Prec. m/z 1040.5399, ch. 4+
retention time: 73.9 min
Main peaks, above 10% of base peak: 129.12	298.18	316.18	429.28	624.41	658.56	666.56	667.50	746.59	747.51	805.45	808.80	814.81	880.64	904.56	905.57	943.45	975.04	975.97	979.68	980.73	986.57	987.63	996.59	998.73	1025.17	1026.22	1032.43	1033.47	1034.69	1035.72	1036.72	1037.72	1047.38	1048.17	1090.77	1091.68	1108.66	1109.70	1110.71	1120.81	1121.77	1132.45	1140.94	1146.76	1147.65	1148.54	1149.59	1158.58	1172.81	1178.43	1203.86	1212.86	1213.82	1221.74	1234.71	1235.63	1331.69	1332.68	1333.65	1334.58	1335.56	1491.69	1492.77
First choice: DTVIKPLLVEPEGLEKETTFNSLLC(+57.02)PSGGEVSEELSLK isolated at M+1 (tentative, 55%) / DTVIKPLLVEPEGLEKETTFN(+0.98)SLLC(+57.02)PSGGEVSEELSLK (speculative, 25%)
Ions assigned for the first candidate: 805.45 [y_7] | 904.56 [y_8] | 1147.65 [y_11] | 1234.71 [y_12] | 1331.69 [y_13] | 666.56 [y_13^2+] | 1491.69 [y_14] | 746.59 [y_14^2+] | 316.18 [b_3] | 429.28 [b_4] | 880.64 [b_8] | 979.68 [b_9] | 1108.66 [b_10] | 996.59 [b_18^2+] | 1047.38 [b_19^2+] | 1120.81 [b_20^2+] | 814.81 [b_22^3+] | 943.45 [b_25^3+] | 129.12 [y_1-H2O] | 298.18 [b_3-H2O] | 1090.77 [y_10 or b_10-H2O] | 905.57 [y_8 iso1] | 1109.70 [b_10 iso1] | 1235.63 [y_12 iso1] | 1492.77 [y_14 iso1]

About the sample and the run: The material is from Homo sapiens. Experimental condition: material: cerebrospinal fluid. Digestion was done with trypsin. The spectra come from Orbitrap Fusion Lumos, and fragmentation was by HCD. MS2 resolution: low (0.5 m/z tolerance).